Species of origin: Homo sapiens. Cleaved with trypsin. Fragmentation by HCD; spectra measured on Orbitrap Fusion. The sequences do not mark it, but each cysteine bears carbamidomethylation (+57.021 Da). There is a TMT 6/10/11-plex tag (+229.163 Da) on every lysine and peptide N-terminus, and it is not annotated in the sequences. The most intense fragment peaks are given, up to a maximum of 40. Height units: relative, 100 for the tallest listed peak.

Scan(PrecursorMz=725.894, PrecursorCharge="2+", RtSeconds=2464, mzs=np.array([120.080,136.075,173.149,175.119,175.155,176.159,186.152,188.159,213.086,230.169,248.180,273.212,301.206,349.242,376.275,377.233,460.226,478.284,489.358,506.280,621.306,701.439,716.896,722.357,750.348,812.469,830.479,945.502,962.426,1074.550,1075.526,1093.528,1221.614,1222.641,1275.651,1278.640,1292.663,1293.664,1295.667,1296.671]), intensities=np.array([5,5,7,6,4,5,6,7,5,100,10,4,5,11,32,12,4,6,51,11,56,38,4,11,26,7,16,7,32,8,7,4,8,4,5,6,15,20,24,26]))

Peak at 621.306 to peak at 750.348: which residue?
The gap equals 129.042 and corresponds to glutamate (E), which has a residue mass of 129.043.

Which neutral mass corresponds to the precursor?
First m/z − 1.00728, then × 2: 1449.773 Da.

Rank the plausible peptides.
{"FEDEPDLK": "99%"}

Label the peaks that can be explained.
120.080 (immonium F), 213.086 (internal PD), 230.169 (intact tag), 349.242 (a1), 376.275 (y1), 377.233 (b1), 478.284 (a2), 489.358 (y2), 506.280 (b2), 621.306 (b3), 701.439 (y4), 722.357 (a4), 750.348 (b4), 812.469 (y5-H2O), 830.479 (y5), 945.502 (y6), 962.426 (b6), 1074.550 (y7)